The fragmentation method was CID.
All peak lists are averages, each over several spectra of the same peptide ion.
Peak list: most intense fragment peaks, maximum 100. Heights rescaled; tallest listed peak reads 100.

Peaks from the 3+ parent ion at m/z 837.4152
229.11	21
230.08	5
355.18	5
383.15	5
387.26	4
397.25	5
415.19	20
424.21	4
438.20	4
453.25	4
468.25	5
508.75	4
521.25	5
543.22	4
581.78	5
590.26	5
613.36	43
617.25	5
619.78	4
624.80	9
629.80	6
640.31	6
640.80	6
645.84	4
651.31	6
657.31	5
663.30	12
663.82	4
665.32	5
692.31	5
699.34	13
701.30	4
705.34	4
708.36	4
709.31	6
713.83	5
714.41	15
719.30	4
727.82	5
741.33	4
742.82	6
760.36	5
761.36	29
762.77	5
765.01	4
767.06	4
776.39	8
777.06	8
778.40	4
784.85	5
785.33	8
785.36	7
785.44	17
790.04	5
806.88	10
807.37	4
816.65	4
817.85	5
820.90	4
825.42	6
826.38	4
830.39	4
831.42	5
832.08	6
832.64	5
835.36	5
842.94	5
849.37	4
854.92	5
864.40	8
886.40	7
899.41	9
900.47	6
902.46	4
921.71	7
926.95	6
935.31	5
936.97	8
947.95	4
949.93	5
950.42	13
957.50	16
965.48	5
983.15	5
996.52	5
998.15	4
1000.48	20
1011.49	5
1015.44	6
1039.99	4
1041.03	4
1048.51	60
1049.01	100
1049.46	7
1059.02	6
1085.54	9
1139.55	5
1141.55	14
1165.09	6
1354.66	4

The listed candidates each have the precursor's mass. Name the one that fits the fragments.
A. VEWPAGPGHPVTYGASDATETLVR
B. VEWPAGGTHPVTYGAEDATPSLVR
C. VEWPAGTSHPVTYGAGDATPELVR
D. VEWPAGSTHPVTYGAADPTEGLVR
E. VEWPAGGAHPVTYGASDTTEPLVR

The answer is VEWPAGTSHPVTYGAGDATPELVR, option C.

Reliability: 99%
Identified fragments:
mz,ion
1049.01,y21++ 13C
1048.51,y21++
613.36,y5
761.36,y22+++
229.11,b2
415.19,b3
785.44,y7
957.50,y9
714.41,y6
1141.55,y22++
699.34,y21+++
624.80,y12++
1085.54,y11
900.47,y8
640.31,b6
926.95,y18-H2O++
1011.49,y10-NH3
387.26,y3
1039.99,y21-NH3++
741.33,b7